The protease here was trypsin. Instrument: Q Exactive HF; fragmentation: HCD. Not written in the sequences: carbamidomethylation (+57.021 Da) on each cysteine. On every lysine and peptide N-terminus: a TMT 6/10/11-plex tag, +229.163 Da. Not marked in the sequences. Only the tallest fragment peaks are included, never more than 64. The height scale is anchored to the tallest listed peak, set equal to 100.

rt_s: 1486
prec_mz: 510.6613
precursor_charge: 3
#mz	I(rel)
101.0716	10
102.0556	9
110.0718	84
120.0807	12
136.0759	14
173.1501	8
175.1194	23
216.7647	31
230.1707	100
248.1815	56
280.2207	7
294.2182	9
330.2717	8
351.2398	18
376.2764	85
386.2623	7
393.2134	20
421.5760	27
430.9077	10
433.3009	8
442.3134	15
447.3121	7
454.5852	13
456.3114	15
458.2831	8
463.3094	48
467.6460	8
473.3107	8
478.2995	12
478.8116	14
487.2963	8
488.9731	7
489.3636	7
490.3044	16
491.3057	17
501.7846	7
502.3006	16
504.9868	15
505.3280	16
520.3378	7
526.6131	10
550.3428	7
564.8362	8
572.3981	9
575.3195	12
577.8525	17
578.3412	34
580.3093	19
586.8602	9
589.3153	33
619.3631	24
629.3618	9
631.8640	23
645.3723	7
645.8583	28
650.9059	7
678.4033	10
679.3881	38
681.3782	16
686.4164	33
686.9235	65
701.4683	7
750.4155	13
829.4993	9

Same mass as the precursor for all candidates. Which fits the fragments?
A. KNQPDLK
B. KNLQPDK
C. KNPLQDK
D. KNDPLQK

Best fit: C
For the b and y ions, the match counts are 7 for A, 8 for B, 10 for C and 6 for D.

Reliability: 0.95
Matched peaks:
  101.0716 immonium Q
  230.1707 tag ion
  294.2182 b1²⁺
  351.2398 b2²⁺
  376.2764 y1
  456.3114 b4²⁺
  491.3057 y2
  504.9868 precursor-NH3³⁺
  520.3378 b5²⁺
  577.8525 b6²⁺
  619.3631 y3
  701.4683 b2
  829.4993 y5